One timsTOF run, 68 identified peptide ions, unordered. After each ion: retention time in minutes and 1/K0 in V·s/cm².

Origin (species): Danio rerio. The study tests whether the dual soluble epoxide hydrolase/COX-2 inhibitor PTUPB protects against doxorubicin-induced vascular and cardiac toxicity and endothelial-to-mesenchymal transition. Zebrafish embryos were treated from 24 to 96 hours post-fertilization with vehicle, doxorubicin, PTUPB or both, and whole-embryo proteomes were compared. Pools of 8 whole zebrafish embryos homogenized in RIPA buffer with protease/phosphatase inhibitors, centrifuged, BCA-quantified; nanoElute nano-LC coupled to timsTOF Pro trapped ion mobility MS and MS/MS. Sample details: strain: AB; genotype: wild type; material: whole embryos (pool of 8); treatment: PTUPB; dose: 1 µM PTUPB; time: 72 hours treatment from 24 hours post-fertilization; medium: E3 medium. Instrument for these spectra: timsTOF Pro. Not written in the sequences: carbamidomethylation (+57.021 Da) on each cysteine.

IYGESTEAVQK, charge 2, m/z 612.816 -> 1/K0 0.890, RT 23.5 min
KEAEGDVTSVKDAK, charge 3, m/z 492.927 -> 1/K0 0.770, RT 19.0 min
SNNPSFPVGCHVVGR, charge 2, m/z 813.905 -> 1/K0 1.006, RT 62.6 min
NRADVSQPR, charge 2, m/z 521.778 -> 1/K0 0.817, RT 16.2 min
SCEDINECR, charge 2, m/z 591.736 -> 1/K0 0.851, RT 19.3 min
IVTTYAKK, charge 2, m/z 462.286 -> 1/K0 0.801, RT 19.3 min
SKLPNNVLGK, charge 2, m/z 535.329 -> 1/K0 0.843, RT 26.8 min
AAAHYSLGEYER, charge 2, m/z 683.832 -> 1/K0 0.950, RT 27.4 min
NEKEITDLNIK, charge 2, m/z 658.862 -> 1/K0 0.924, RT 30.1 min
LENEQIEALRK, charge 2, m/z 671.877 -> 1/K0 0.944, RT 27.7 min
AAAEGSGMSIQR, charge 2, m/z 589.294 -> 1/K0 0.858, RT 23.3 min
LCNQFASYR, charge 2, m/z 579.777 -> 1/K0 0.873, RT 29.2 min
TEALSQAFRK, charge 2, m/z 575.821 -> 1/K0 0.890, RT 26.9 min
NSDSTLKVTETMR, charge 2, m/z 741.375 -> 1/K0 0.986, RT 27.4 min
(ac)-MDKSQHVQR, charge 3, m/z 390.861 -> 1/K0 0.723, RT 18.5 min
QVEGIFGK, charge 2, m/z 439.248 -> 1/K0 0.759, RT 31.3 min
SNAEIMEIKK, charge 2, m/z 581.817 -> 1/K0 0.875, RT 26.3 min
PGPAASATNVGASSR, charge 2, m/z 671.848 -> 1/K0 0.918, RT 22.1 min
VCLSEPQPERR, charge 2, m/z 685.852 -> 1/K0 0.926, RT 24.3 min
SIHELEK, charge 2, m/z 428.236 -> 1/K0 0.768, RT 19.4 min
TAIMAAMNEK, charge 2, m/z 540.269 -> 1/K0 0.825, RT 30.2 min
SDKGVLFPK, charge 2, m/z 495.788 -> 1/K0 0.822, RT 28.4 min
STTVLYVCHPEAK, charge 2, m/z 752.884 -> 1/K0 1.011, RT 29.4 min
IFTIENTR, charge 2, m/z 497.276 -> 1/K0 0.813, RT 32.5 min
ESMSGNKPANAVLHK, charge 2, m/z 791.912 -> 1/K0 1.005, RT 22.4 min
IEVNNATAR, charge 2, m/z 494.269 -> 1/K0 0.791, RT 21.2 min
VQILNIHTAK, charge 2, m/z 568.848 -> 1/K0 0.889, RT 32.1 min
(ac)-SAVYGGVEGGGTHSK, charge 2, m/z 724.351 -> 1/K0 1.015, RT 26.5 min
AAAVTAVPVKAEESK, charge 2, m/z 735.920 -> 1/K0 1.037, RT 26.2 min
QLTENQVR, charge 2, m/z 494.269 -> 1/K0 0.804, RT 20.5 min
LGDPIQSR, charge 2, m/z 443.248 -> 1/K0 0.750, RT 25.1 min
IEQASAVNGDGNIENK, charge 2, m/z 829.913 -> 1/K0 1.008, RT 24.1 min
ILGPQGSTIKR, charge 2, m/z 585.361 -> 1/K0 0.889, RT 24.6 min
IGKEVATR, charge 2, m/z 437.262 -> 1/K0 0.773, RT 17.5 min
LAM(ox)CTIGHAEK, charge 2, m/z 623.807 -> 1/K0 0.919, RT 20.9 min
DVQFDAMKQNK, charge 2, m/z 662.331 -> 1/K0 0.950, RT 27.1 min
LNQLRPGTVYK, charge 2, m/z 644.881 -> 1/K0 0.937, RT 27.0 min
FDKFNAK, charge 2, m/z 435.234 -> 1/K0 0.754, RT 21.3 min
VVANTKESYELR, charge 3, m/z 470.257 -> 1/K0 0.770, RT 24.9 min
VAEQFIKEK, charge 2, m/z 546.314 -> 1/K0 0.864, RT 25.1 min
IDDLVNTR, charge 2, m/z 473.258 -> 1/K0 0.793, RT 27.1 min
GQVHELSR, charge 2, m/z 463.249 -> 1/K0 0.783, RT 17.9 min
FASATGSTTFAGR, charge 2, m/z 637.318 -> 1/K0 0.896, RT 28.1 min
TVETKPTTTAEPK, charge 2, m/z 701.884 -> 1/K0 0.925, RT 19.5 min
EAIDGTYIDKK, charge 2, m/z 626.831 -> 1/K0 0.911, RT 25.5 min
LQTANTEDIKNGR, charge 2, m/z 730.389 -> 1/K0 0.994, RT 21.5 min
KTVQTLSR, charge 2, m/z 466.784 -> 1/K0 0.784, RT 18.0 min
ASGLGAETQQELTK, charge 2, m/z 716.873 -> 1/K0 0.959, RT 28.1 min
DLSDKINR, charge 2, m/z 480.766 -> 1/K0 0.808, RT 22.1 min
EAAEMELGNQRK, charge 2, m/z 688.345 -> 1/K0 0.940, RT 22.9 min
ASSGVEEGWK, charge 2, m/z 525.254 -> 1/K0 0.787, RT 24.6 min
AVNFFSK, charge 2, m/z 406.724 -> 1/K0 0.737, RT 33.8 min
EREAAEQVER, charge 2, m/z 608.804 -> 1/K0 0.845, RT 17.5 min
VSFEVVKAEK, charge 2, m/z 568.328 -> 1/K0 0.884, RT 29.9 min
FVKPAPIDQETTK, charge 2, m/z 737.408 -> 1/K0 0.972, RT 27.3 min
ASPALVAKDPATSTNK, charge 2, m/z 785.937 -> 1/K0 1.016, RT 25.1 min
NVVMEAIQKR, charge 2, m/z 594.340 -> 1/K0 0.898, RT 30.9 min
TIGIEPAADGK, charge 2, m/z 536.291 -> 1/K0 0.855, RT 27.8 min
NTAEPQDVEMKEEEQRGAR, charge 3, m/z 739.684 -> 1/K0 0.916, RT 23.2 min
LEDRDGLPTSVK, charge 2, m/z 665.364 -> 1/K0 0.926, RT 27.1 min
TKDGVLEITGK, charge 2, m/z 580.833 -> 1/K0 0.872, RT 28.6 min
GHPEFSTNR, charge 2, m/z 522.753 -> 1/K0 0.824, RT 20.1 min
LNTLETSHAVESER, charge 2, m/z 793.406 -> 1/K0 1.046, RT 25.6 min
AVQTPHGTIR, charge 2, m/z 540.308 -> 1/K0 0.841, RT 21.3 min
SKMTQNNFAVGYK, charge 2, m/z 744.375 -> 1/K0 0.983, RT 28.1 min
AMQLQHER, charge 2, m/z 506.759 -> 1/K0 0.823, RT 19.3 min
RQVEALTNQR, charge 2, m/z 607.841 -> 1/K0 0.887, RT 20.6 min
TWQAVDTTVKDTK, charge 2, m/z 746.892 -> 1/K0 1.023, RT 28.3 min